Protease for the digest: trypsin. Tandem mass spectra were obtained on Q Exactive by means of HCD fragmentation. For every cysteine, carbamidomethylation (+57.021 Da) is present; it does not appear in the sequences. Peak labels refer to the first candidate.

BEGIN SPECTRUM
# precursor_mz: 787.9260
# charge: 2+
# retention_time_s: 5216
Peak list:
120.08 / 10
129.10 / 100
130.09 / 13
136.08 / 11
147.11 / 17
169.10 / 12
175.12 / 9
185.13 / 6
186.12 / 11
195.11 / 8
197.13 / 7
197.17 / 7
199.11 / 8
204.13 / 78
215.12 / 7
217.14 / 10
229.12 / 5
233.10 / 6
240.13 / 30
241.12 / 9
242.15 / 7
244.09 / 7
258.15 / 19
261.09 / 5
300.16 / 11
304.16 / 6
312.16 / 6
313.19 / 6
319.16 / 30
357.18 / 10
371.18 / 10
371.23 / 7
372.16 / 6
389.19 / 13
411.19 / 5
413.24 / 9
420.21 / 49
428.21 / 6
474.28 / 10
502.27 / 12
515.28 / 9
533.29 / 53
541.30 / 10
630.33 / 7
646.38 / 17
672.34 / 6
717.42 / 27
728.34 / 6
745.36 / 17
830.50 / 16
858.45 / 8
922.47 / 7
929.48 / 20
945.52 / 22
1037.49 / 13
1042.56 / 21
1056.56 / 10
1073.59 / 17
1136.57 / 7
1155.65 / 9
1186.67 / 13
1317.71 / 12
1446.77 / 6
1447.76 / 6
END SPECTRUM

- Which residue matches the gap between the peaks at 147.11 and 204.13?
  Gap of 57.02 observed, consistent with residue mass 57.02 for glycine (G).

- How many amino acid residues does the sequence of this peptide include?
  Residues: 14.

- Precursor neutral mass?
  The m/z less the proton mass (1.00728), all multiplied by 2, is 1573.837 Da.

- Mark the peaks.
  y1 147.11; y2 204.13; y3 319.16; y4 420.21; y5 533.29; y6 646.38; y7 717.42; y8 830.50; y9 945.52; y10 1073.59; y11 1186.67; y12 1317.71; y13 1446.77; b2 258.15; b3 389.19; b4 502.27; b5 630.33; b6 745.36; b7 858.45; b8 929.48; b9 1042.56; b10 1155.65; y1-H2O 129.10; y1-NH3 130.09; y2-H2O 186.12; y5-H2O 515.28; y10-NH3 1056.56; b2-H2O 240.13; b2-NH3 241.12; b3-H2O 371.18; b3-NH3 372.16; b6-NH3 728.34; a4 474.28; internal-IA 185.13; internal-DI 229.12; internal-EM-CO 233.10; internal-LQ 242.15; internal-QD 244.09; internal-EM 261.09; internal-DIA 300.16; internal-LQD 357.18; internal-DIAI 413.24; internal-QDIA 428.21; y13 iso1 1447.76

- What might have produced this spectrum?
  KEMLQDIAILTDGK, probability 0.99

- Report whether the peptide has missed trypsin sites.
  The enzyme failed to cut after K1, giving a count of 1.

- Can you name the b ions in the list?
  b2, b3, b4, b5, b6, b7, b8, b9 and b10.

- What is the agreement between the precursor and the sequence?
  Theory gives m/z 787.9265; the error is then -0.7 ppm.

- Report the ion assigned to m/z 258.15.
  Peak m/z 258.15 -> b2: the first 2 residues (KE), charge 1+.